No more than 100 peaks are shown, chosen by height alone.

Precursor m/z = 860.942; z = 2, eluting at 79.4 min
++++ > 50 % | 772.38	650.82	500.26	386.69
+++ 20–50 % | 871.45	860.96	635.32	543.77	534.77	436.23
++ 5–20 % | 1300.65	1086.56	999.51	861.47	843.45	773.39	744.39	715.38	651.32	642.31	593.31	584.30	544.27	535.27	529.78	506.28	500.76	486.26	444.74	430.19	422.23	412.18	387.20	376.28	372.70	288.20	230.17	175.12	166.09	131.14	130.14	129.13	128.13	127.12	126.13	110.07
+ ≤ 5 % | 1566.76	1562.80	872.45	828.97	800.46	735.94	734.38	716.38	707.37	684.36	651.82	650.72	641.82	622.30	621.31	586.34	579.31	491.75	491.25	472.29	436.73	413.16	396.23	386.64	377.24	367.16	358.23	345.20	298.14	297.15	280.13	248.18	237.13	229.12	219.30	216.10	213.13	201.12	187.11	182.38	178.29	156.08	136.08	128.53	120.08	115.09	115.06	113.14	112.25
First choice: (tmt)-FEEHVQSVDIAAF, probability 0.99
Modifications: a TMT 6/10/11-plex tag on the N-terminus
Calculated monoisotopic mass: 1719.8671 Da
Matched intensity: 64%
Stretches of unproven order: none
Fragment matches:
650.82,b9(2+)
772.38,b4
500.26,b6(2+)
534.77,b7-H2O(2+)
635.32,b3
871.45,b5
543.77,b7(2+)
651.32,b9(2+) iso1
131.14,reporter
642.31,b9-NH3(2+)
126.13,reporter
584.30,b8-H2O(2+)
130.14,reporter
127.12,reporter
230.17,whole tag
129.13,reporter
535.27,b7-H2O(2+) iso1
110.07,H immonium
500.76,b6(2+) iso1
430.19,internal QSVD
128.13,reporter
744.39,a4
506.28,b2
773.39,b4 iso1
544.27,b7(2+) iso1
1300.65,b9
999.51,b6
166.09,y1
843.45,a5
593.31,b8(2+)
201.12,internal DI-CO
641.82,b9-H2O(2+)
872.45,b5 iso1
229.12,internal DI
491.25,b6-H2O(2+)
707.37,b10(2+)
651.82,b9(2+) iso2
216.10,internal QS
491.75,b6-NH3(2+)
187.11,internal SV
237.13,y2
377.24,b1
120.08,F immonium

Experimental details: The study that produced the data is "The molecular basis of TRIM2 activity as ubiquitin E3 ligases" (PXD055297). The study's record names Homo sapiens and Mus musculus. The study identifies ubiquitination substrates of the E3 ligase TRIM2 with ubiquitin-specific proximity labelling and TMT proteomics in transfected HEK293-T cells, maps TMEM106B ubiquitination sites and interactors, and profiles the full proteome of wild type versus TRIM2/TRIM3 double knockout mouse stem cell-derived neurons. For digestion, trypsin was used. Peptide fragmentation: HCD.